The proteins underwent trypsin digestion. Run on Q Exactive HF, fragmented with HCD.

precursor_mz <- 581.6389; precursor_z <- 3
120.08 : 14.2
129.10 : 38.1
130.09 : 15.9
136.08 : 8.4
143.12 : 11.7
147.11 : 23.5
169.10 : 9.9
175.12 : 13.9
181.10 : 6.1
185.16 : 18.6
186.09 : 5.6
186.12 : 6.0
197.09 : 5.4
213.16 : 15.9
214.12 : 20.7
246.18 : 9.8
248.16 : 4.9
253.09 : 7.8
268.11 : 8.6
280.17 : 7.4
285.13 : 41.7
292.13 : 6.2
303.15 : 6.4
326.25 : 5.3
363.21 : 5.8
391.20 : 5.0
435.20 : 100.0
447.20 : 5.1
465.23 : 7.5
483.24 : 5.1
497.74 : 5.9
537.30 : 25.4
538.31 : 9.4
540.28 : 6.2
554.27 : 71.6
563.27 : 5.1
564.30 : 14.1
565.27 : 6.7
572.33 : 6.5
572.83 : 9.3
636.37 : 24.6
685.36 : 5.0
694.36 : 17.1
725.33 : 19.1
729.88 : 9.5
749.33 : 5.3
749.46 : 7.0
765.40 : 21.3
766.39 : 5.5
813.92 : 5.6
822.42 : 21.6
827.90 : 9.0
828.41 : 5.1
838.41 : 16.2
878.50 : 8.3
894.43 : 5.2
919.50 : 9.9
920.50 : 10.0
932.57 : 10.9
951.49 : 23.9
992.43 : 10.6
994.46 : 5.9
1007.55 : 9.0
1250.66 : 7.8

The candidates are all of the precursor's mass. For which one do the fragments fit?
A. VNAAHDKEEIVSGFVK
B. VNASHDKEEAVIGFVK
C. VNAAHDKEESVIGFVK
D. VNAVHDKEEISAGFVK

Choose A, VNAAHDKEEIVSGFVK. A count of matched b and y ions gives 16 for A, 6 for B, 13 for C and 6 for D.

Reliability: near certain, 99%
Fragment matches:
120.08  F immonium
129.10  y1-H2O
130.09  y1-NH3
147.11  y1
186.12  a2
197.09  b2-NH3
214.12  b2
246.18  y2
292.13  SGF internal
391.20  VSGF internal
497.74  b9²⁺
537.30  y5
554.27  b10²⁺
636.37  y6
685.36  y12-H2O²⁺
694.36  y12²⁺
729.88  y13²⁺
749.46  y7
765.40  y14²⁺
822.42  y15²⁺
878.50  y8
994.46  b9
1007.55  y9
1250.66  y11
Probable co-eluting peptide: VIILSSSTDTK (2+), giving b2 213.16, y2 248.16, b3 326.25, y7 725.33, y8 838.41, y9 951.49